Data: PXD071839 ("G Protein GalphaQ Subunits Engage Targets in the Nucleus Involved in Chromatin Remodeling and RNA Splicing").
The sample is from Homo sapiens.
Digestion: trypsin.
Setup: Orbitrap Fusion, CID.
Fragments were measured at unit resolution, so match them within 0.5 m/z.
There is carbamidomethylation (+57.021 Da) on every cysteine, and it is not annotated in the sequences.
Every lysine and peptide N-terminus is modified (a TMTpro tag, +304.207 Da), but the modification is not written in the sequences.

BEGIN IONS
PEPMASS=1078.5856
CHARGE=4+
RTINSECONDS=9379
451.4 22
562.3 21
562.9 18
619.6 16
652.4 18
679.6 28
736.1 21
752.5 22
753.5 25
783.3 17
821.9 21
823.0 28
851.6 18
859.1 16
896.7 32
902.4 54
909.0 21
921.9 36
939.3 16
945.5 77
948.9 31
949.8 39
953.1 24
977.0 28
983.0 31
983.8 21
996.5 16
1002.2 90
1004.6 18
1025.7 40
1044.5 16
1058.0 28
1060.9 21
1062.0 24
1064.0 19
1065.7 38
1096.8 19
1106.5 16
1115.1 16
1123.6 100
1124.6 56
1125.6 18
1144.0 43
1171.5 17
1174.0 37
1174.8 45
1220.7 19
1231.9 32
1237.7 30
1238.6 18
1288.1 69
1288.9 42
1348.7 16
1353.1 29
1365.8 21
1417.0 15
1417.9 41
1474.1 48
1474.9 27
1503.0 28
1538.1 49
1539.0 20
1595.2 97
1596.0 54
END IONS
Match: LQWEIVANVLEDTVKDLEELGANPCLTNSK
Estimated confidence: probable, 90%
Other possibilities: none
Mods: only the fixed ones; Formula: C172[13C]21H315N41[15N]6O60S; Calculated mass: 4310.3290 Da; Precursor error: -3.6 ppm; Cleavages seen: 11 of 29; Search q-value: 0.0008; Source protein: Dual E2 ubiquitin-conjugating enzyme/E3 ubiquitin-protein ligase BIRC6 (BIRC6, Q9NR09); Order taken from the database: L1-V9, L10-K15, E19-L20, G21-A22, P24-L26, N28-S29
Identified fragments: y7 at 1123.6, b23 2+ at 1595.2, b17 2+ at 1288.1, y7 isotope at 1124.6, b22 2+ at 1538.1, b20 2+ at 1474.1, b15 2+ at 1174.0, b16 2+ at 1231.9, y15 2+ at 983.0, y8 at 1237.7, b18 2+ at 1353.1, b9 2+ at 679.6, y4 at 753.5, y1 at 451.4, y7 2+ at 562.3, y10 at 1365.8, y3 at 652.4, y8 isotope at 1238.6, y10-NH3 at 1348.7, y8 2+ at 619.6